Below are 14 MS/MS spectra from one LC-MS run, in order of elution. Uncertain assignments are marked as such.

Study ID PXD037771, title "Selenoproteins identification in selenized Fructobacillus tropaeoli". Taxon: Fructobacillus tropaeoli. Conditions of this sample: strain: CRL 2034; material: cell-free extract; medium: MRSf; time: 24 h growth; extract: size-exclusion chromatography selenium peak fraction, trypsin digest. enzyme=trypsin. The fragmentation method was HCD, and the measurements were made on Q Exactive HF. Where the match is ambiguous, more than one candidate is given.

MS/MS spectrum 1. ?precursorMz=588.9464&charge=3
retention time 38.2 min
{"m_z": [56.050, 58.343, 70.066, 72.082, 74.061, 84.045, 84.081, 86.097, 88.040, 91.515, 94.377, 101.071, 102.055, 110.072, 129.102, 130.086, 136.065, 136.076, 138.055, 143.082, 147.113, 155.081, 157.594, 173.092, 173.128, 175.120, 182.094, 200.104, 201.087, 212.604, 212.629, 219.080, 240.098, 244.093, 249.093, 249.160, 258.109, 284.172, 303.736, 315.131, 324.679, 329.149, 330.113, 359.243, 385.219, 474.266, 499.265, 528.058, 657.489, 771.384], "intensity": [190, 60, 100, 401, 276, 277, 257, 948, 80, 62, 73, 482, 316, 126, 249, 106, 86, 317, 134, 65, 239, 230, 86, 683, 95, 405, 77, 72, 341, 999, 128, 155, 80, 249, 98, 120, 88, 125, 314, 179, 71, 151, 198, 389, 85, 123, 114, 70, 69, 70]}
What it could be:
  AEQAM(+15.99)YLATDGVNTHK	90%
Formula: C74H117N21O27S
Intensity explained: 52%
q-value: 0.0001
Observed mass: 1763.817 Da
Interpreted peaks:
86.097,imm(L/I)
173.092,a2
101.071,imm(Q)
72.082,imm(V)
201.087,b2
136.076,imm(Y)
102.055,imm(E)
84.045,imm(E-H2O)
74.061,y1^2
84.081,imm(K-NH3)
129.102,y1-H2O
147.113,y1
329.149,b3
110.072,imm(H)
284.172,y2
499.265,y4
130.086,y1-NH3
385.219,y3
88.040,imm(D)

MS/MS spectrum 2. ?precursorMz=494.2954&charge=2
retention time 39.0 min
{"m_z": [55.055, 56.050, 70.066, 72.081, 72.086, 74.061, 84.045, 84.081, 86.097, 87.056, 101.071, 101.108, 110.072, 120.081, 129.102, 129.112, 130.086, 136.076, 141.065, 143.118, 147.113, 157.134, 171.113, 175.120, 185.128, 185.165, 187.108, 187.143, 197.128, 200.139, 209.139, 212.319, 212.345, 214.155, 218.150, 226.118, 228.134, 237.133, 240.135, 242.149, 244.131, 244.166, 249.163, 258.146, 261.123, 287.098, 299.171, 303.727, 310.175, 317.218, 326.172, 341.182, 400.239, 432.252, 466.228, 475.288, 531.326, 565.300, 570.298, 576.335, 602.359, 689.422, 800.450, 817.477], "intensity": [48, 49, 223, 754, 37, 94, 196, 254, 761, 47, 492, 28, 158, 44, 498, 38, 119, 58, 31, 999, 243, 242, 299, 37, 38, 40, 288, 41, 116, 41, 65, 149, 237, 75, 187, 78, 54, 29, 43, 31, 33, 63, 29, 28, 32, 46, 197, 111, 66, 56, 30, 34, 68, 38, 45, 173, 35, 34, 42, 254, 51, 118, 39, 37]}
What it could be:
  AVQLTGTVAK	99%
Formula: C43H78N12O14
Intensity explained: 69%
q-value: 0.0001
Observed mass: 986.576 Da
Interpreted peaks:
143.118,a2
86.097,imm(L/I)
72.081,imm(V)
129.102,y1-H2O
101.071,imm(Q)
171.113,b2
576.335,y6
84.081,imm(K-NH3)
147.113,y1
299.171,b3
84.045,imm(Q-NH3)
218.150,y2
475.288,y5
130.086,y1-NH3
689.422,y7
74.061,imm(T)
214.155,int QL-CO
400.239,y8-H2O^2
317.218,y3
228.134,int VQ
240.135,int GTV-H2O
200.139,y2-H2O
800.450,y8-NH3
817.477,y8
242.149,int QL
258.146,int GTV
101.108,imm(K)

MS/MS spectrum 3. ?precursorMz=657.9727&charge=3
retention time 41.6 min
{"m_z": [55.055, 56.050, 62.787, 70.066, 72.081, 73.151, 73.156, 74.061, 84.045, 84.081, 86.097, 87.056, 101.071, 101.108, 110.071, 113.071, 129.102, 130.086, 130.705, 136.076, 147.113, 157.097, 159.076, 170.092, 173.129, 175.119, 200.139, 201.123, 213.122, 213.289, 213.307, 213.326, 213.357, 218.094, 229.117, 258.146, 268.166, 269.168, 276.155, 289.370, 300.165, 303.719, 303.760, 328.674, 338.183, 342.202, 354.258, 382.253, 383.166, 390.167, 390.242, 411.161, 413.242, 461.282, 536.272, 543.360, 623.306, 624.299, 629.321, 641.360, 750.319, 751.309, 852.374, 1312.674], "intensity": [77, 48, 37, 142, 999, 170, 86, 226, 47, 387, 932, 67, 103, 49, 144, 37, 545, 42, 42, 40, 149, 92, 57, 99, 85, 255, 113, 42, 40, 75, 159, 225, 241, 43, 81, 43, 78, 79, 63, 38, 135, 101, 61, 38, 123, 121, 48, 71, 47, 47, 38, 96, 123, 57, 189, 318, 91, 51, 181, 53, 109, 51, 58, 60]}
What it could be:
  SDAHPGANITGVGGDSPYEK	90%
Formula: C83H126N24O32
Intensity explained: 53%
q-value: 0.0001
Observed mass: 1970.896 Da
Interpreted peaks:
72.081,imm(V)
86.097,imm(L/I)
129.102,y1-H2O
84.081,imm(K-NH3)
74.061,y1^2
536.272,y4
147.113,y1
110.071,imm(H)
70.066,imm(P)
750.319,b8
411.161,b4
623.306,y5
87.056,imm(N)
276.155,y2
852.374,y8
101.108,imm(K)
84.045,imm(E-H2O)
383.166,a4
390.167,int PYE
258.146,y2-H2O
130.086,y1-NH3
136.076,imm(Y)

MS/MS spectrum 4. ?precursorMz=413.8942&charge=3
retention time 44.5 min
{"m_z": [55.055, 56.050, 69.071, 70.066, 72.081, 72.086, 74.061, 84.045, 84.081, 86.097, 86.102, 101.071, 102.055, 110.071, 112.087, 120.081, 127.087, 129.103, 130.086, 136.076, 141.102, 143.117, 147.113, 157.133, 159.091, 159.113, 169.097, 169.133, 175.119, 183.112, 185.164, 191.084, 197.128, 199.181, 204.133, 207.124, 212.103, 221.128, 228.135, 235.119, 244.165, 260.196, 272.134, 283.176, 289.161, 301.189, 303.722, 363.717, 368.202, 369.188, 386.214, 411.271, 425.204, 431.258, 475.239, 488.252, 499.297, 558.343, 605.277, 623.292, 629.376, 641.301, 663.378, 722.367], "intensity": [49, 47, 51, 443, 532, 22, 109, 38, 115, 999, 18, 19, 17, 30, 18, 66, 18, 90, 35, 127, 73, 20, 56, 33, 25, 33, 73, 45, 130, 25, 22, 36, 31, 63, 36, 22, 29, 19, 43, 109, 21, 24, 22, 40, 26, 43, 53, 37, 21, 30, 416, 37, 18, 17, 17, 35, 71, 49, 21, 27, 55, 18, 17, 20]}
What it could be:
  PHFGTTVIPNR as its M+1 isotope	85%
  none of these	15%
Formula: C56H87N17O15
Intensity explained: 64%
Observed mass: 1238.661 Da (M+1 peak)
Interpreted peaks:
86.097,imm(L/I)
72.081,imm(V)
70.066,imm(P)
386.214,y3
175.119,y1
74.061,imm(T)
235.119,b2
499.297,y4
120.081,imm(F)
110.071,imm(H)
369.188,y3-NH3
212.103,int PN
623.292,b6-H2O
289.161,y2
272.134,y2-NH3
207.124,a2
368.202,y3-H2O
722.367,b7-H2O
641.301,b6
112.087,imm(R-NH3)

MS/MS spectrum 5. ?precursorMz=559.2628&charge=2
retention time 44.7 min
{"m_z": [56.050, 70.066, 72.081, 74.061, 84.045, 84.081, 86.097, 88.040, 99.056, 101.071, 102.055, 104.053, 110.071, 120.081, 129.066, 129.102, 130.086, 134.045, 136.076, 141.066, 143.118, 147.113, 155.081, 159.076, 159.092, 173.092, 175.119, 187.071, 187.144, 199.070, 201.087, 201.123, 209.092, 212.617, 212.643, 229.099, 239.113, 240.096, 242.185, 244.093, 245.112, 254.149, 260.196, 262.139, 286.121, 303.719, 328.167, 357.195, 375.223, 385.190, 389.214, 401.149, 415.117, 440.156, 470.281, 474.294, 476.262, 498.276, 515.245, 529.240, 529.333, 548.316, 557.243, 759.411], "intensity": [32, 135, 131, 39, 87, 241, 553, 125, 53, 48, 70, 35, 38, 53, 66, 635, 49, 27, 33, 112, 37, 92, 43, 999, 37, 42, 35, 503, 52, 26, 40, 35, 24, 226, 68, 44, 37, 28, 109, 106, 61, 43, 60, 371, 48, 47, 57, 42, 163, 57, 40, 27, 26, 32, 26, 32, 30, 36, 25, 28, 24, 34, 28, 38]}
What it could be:
  DAGDGPMVIKD	99%
Formula: C46H76N12O18S
Intensity explained: 62%
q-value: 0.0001
Observed mass: 1116.511 Da
Interpreted peaks:
159.076,a2
86.097,imm(L/I)
187.071,b2
262.139,y2
84.081,imm(K-NH3)
375.223,y3
70.066,imm(P)
72.081,imm(V)
88.040,a1
242.185,int IK
244.093,b3
129.066,int AG
245.112,y2-NH3
328.167,int PMV
385.190,int GPMV
286.121,int GPM
101.071,int AG-CO
229.099,int PM
155.081,int GP
759.411,y7
104.053,imm(M)
474.294,y4
401.149,int DGPM
134.045,y1

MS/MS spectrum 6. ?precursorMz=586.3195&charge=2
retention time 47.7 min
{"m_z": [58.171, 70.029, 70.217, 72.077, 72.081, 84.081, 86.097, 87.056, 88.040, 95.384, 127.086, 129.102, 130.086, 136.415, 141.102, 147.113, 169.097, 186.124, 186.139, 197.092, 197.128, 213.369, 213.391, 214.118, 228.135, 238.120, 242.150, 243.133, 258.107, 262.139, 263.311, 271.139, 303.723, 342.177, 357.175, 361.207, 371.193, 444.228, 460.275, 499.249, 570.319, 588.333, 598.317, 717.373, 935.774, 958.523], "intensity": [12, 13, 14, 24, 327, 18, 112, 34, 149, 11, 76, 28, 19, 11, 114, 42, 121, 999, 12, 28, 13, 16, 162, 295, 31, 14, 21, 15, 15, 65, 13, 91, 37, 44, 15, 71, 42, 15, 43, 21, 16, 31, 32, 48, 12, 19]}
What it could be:
  NVGAIEQVVDK	99%
Formula: C50H86N14O18
Intensity explained: 78%
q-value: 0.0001
Observed mass: 1170.624 Da
Interpreted peaks:
186.124,a2
72.081,imm(V)
214.118,b2
88.040,imm(D)
86.097,imm(L/I)
271.139,b3
361.207,y3
262.139,y2
717.373,y6
342.177,b4
460.275,y4
371.193,int IEQ
147.113,y1
87.056,a1
588.333,y5
228.135,int QV
197.092,b2-NH3
129.102,y1-H2O
242.150,int GAI
130.086,y1-NH3
958.523,y9
84.081,imm(K-NH3)
570.319,y5-H2O
243.133,int IE
357.175,int EQV
258.107,int EQ

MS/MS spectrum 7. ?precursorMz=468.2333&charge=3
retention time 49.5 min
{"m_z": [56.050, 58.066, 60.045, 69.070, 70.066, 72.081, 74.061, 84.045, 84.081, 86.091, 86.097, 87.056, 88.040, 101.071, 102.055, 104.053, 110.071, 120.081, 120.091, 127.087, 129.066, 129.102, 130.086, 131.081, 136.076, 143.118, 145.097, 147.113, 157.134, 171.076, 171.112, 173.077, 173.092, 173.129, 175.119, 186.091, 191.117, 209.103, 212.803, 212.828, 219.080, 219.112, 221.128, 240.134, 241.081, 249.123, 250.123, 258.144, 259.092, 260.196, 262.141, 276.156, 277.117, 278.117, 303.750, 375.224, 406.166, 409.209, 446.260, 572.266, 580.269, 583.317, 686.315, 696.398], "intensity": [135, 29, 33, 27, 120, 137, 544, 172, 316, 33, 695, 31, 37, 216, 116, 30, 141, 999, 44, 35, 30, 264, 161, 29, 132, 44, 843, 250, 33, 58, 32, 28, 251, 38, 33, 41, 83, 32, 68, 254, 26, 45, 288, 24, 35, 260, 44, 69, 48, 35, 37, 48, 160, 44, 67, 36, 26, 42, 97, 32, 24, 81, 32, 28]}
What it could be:
  TAFEEELHAVEK	99%
Formula: C62H95N15O22
Intensity explained: 73%
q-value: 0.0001
Observed mass: 1401.678 Da
Interpreted peaks:
120.081,imm(F)
145.097,a2
86.097,imm(L/I)
74.061,y1^2
84.081,imm(K-NH3)
129.102,y1-H2O
249.123,int FE-CO
173.092,b2
147.113,y1
84.045,imm(E-H2O)
130.086,y1-NH3
277.117,int FE
110.071,imm(H)
72.081,imm(V)
102.055,imm(E)
446.260,y4
191.117,int AF-CO
583.317,y5
258.144,y2-H2O
276.156,y2
259.092,int EE
219.112,int AF
143.118,int AV-CO
375.224,y3
241.081,int EE-H2O
171.112,int AV
209.103,int HA
696.398,y6

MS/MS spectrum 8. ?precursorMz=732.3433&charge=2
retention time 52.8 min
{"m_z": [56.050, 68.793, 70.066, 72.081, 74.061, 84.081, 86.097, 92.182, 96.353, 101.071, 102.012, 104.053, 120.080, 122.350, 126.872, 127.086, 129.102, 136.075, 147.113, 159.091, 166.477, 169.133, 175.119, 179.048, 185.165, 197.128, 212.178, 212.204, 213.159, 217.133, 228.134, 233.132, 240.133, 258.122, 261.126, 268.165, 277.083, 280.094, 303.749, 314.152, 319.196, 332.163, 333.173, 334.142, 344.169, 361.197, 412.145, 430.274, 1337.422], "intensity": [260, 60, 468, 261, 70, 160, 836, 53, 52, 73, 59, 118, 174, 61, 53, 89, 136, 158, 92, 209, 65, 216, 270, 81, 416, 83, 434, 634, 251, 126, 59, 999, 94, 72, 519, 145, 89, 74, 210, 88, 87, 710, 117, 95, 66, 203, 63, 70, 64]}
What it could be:
  M(+15.99)IAWLEENGAGEK	85%
  none of these	15%
Formula: C63H98N16O22S
Intensity explained: 43%
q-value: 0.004
Observed mass: 1462.672 Da
Interpreted peaks:
233.132,a2
86.097,imm(L/I)
332.163,b3
261.126,b2
159.091,imm(W)
84.081,imm(K-NH3)
268.165,b3-CH4SO
129.102,y1-H2O
104.053,imm(M)
333.173,y3
147.113,y1
314.152,b3-H2O
197.128,b2-CH4SO

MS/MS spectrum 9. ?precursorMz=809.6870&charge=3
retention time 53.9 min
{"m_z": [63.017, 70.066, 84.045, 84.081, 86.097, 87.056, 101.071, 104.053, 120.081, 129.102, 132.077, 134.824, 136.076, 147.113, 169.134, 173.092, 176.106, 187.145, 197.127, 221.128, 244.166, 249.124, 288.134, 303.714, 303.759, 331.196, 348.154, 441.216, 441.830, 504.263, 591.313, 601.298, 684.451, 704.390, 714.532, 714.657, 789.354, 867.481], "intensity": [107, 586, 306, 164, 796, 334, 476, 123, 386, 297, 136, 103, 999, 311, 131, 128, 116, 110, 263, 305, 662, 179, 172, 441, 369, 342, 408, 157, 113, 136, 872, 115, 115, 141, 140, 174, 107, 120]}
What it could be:
  FTGYGM(+15.99)DQDANQESYLPYSPK	90%
Formula: C107H151N25O38S
Intensity explained: 72%
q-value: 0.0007
Observed mass: 2426.039 Da
Interpreted peaks:
136.076,imm(Y)
591.313,y5
86.097,imm(L/I)
244.166,y2
70.066,imm(P)
101.071,imm(Q)
348.154,int PYS
120.081,imm(F)
331.196,y3
87.056,imm(N)
147.113,y1
84.045,imm(E-H2O)
221.128,a2
129.102,y1-H2O
249.124,b2
288.134,b3-H2O
84.081,imm(K-NH3)
704.390,y6
104.053,imm(M)

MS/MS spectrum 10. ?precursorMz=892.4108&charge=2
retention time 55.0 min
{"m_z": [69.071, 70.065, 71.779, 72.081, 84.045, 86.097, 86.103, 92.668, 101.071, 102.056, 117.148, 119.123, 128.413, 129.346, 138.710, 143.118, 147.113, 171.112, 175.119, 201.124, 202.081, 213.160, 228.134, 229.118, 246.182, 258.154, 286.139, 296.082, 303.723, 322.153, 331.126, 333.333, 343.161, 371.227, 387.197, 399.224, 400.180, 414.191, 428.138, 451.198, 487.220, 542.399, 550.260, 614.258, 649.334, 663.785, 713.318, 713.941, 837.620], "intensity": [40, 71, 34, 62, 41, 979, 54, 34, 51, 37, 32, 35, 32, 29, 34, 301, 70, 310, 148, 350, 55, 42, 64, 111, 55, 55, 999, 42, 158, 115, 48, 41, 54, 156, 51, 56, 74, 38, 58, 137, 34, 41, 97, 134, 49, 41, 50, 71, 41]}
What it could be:
  GLDINSQDIDVYEM(+15.99)R	99%
Formula: C74H118N20O29S
Intensity explained: 78%
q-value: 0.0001
Observed mass: 1782.807 Da
Interpreted peaks:
286.139,b3
86.097,imm(L/I)
201.124,int LD-CO
171.112,b2
143.118,a2
371.227,a4
175.119,y1
451.198,y3
614.258,y4
322.153,y2
229.118,int LD
550.260,y4-CH4SO
228.134,int IN
72.081,imm(V)
399.224,b4
258.154,y2-CH4SO
202.081,int NS
343.161,int DIN
101.071,imm(Q)
387.197,y3-CH4SO
713.318,y5
331.126,int SQD
84.045,imm(E-H2O)
102.056,imm(E)

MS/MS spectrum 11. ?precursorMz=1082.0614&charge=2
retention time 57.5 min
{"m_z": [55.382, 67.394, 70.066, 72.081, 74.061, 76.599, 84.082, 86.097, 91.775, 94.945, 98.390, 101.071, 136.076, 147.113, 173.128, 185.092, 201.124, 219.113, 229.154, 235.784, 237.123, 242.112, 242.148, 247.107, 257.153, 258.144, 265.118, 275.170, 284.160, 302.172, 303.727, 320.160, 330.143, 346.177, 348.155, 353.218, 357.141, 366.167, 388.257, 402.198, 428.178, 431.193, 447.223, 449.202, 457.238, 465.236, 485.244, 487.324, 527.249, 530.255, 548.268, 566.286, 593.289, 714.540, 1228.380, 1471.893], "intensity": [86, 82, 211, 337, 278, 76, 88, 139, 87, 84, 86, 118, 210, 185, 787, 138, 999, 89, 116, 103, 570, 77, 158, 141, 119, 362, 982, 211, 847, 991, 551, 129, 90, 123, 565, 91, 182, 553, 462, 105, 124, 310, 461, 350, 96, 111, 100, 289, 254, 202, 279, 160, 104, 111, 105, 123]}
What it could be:
  TVTYTPSGDAVLQDEVVLQK	90%
Formula: C95H155N23O34
Intensity explained: 78%
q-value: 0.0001
Observed mass: 2162.108 Da
Interpreted peaks:
201.124,b2
302.172,b3
265.118,int TY
284.160,b3-H2O
173.128,a2
237.123,int TY-CO
348.155,int TYT-H2O
366.167,int TYT
388.257,y3
447.223,b4-H2O
258.144,y2-NH3
449.202,int YTPS
72.081,imm(V)
487.324,y4
548.268,b5-H2O
74.061,a1
527.249,int PSGDAV
70.066,imm(P)
275.170,y2
136.076,imm(Y)
147.113,y1
357.141,int PSGD
566.286,b5
247.107,int TY-H2O
86.097,imm(L/I)
185.092,int PS
428.178,int PSGDA
101.071,imm(Q)
465.236,b4
84.082,imm(K-NH3)
242.112,int PSG

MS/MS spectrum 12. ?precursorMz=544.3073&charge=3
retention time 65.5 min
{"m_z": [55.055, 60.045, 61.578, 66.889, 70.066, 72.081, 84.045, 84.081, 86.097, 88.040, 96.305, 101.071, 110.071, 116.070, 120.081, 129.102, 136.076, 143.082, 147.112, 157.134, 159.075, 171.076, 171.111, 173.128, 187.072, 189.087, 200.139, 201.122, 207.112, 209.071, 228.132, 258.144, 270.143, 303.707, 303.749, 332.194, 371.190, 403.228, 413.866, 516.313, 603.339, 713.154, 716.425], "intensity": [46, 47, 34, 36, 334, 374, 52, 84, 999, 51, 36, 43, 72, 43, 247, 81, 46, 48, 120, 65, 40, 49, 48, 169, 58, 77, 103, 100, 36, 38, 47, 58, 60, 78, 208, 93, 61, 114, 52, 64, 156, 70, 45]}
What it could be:
  STVTVGLADALSLAGQK	90%
Formula: C70H123N19O25
Intensity explained: 65%
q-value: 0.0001
Observed mass: 1629.900 Da
Interpreted peaks:
86.097,imm(L/I)
72.081,imm(V)
173.128,int TV-CO
603.339,y6
147.112,y1
403.228,y4
201.122,int TV
332.194,y3
84.081,imm(K-NH3)
129.102,y1-H2O
189.087,b2
516.313,y5
371.190,b4-H2O
270.143,b3-H2O
187.072,int AD
258.144,y2-NH3
84.045,imm(Q-NH3)
88.040,imm(D)
171.076,b2-H2O
171.111,int GL
60.045,a1
716.425,y7
101.071,imm(Q)
159.075,int AD-CO

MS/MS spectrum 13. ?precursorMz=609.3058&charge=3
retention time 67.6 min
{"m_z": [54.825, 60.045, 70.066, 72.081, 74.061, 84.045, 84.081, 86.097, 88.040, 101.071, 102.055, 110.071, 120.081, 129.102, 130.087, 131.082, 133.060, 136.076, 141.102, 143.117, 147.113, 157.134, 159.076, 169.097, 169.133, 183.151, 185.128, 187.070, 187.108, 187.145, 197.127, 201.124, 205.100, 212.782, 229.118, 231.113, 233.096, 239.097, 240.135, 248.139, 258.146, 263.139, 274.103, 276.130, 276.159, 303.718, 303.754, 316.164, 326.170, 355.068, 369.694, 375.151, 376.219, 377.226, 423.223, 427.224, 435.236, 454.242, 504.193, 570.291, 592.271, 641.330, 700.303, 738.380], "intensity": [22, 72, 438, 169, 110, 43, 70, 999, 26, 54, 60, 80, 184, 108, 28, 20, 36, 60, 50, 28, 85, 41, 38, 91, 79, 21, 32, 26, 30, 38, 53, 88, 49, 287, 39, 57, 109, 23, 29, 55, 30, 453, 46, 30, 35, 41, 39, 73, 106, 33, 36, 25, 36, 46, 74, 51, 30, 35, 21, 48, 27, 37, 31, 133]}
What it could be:
  QFPVETSADLPAFFEK	90%
Formula: C86H124N18O26
Intensity explained: 68%
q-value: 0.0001
Observed mass: 1824.896 Da
Interpreted peaks:
86.097,imm(L/I)
70.066,imm(P)
120.081,imm(F)
72.081,imm(V)
738.380,y6
74.061,y1^2
129.102,y1-H2O
326.170,int PVE
169.097,int PA
201.124,int VE-CO
147.113,y1
169.133,int PV-CO
423.223,y3
316.164,int PAF
60.045,imm(S)
84.081,imm(K-NH3)
102.055,imm(E)
248.139,a2
101.071,a1
197.127,int PV
141.102,int PA-CO
570.291,y4
274.103,int SAD
84.045,imm(E-H2O)
229.118,int VE
159.076,int SA
641.330,y5
369.694,y6^2
454.242,b4-H2O
276.159,y2
258.146,y2-H2O
276.130,b2
130.087,y1-NH3
187.070,int AD
88.040,imm(D)
375.151,int TSAD
131.082,int SA-CO

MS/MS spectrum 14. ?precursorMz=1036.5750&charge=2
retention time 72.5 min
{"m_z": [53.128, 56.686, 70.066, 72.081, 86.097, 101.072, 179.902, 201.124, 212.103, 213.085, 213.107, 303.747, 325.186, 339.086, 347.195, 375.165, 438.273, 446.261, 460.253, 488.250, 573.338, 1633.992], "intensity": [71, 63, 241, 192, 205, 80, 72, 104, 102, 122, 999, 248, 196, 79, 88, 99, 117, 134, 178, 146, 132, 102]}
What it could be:
  YPNLISQLSQGVVAGVVAEK	60%
  none of these	40%
Observed mass: 2071.135 Da
Interpreted peaks:
70.066,imm(P)
86.097,imm(L/I)
325.186,int PNL
72.081,imm(V)
460.253,a4
488.250,b4
446.261,y4
438.273,int PNLI
375.165,b3
347.195,y3
101.072,imm(Q)